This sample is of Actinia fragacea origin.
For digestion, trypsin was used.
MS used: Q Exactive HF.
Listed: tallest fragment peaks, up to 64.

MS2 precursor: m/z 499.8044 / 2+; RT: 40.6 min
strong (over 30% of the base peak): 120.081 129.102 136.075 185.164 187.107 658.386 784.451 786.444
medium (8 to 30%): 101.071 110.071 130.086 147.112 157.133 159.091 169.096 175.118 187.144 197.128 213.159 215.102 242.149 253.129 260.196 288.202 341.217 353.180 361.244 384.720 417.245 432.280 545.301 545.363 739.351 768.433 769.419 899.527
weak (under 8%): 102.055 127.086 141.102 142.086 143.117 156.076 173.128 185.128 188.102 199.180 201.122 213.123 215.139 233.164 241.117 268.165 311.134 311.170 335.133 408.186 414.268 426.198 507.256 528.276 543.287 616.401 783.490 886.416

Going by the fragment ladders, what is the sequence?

Precursor m/z 499.8044, charge 2+, neutral mass 997.594 Da.

The y series is read from the C-terminus and starts from water plus a proton (19.018):
y1 175.118: +156.100 = R
y2 288.202: +113.084 = L/I
y3 417.245: +129.043 = E
y4 545.301: +128.056 = Q
y5 658.386: +113.085 = L/I
y6 786.444: +128.058 = Q
y7 899.527: +113.083 = L/I
Intact peptide (MH+) less the final y ion: 99.07 = V

b series | from N-terminus | start H+ (1.007):
b2 213.159: +212.152 = a mass that would fit L/I + V
b3 341.217: +128.058 = Q

The peptide matched here is VIQLQELR; its mass is calculated as 997.592 Da. The masses do not tell L from I, so that choice is not read from the ladders.

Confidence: 99%
Interpreted peaks:
m/z 101.071: imm. Q
m/z 102.055: imm. E
m/z 175.118: y1
m/z 185.164: a2
m/z 213.159: b2
m/z 242.149: IQ internal
m/z 288.202: y2
m/z 341.217: b3
m/z 384.720: y6-H2O++
m/z 417.245: y3
m/z 528.276: y4-NH3
m/z 545.301: y4
m/z 658.386: y5
m/z 768.433: y6-H2O
m/z 769.419: y6-NH3
m/z 786.444: y6
m/z 899.527: y7